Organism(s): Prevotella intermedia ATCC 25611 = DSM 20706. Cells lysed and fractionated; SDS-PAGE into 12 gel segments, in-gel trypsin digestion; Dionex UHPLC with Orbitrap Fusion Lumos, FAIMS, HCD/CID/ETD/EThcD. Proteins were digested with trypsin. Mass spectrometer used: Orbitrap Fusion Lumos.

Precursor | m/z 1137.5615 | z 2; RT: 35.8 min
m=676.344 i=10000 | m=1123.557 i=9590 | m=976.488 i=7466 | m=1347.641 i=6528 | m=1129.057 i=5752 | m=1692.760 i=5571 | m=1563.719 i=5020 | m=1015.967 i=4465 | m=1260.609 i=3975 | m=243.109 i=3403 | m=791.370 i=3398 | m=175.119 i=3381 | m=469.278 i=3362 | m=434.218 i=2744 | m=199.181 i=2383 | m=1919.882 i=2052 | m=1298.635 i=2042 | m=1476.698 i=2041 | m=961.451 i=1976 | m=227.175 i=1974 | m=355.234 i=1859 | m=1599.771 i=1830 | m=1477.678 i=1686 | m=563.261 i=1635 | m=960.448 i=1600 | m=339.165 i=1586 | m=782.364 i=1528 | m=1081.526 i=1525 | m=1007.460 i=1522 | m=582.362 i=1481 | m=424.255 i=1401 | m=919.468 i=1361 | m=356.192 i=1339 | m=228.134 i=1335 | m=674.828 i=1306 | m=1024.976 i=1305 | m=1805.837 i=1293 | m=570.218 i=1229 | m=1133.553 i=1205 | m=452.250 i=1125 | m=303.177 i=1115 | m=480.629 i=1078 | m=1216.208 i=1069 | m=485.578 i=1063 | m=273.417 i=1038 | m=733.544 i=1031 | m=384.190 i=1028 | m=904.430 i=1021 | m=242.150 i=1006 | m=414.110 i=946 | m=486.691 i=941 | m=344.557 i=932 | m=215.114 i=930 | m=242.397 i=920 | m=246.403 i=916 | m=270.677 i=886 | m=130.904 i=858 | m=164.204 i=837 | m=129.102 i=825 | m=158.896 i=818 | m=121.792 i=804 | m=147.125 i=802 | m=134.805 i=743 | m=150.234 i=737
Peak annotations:
- y1 +R, 175.119
- y2 +Q, 303.177
- y3 +M, 434.218
- y4 +E, 563.261
- y5 +L, 676.344
- y6 +D, 791.370
- y7 +K, 919.468
- y8 +G, 976.488
- y9 +F, 1123.557
- y10 +H, 1260.609
- y11 +S, 1347.641
- y12 +E, 1476.698
- y13 +S, 1563.719
- y13^2, 782.364
- y14 +E, 1692.760
- y15 +I, 1805.837
- y16 +N, 1919.882
- y16^2, 960.448
- b2 +LL, 227.175
- b3 +Q, 355.234
- b4 +N, 469.278
- b5 +I, 582.362
- b11, 1298.635
- y17-17^2, 1015.967
- b4-17, 452.250
- b10-18, 1133.553
- a2, 199.181
- prec-17^2, 1129.057
- int QN-28, 215.114
- int NI, 228.134
- int LQ, 242.150
- int QN, 243.109
- int LQN, 356.192
Call: LLQNIESESHFGKDLEMQR
Assignment confidence: firm, 99%
Formula: C97H156N28O33S | Calculated mass: 2273.1110 Da | Precursor error: -1.1 ppm | Cleavages seen: 17 of 18 | From protein: Membrane protein insertase YidC (yidC, A0A2D3L8E2) | Taxon: Prevotella intermedia | Precursor neutral mass: 2273.108 Da | Stretches of unproven order: none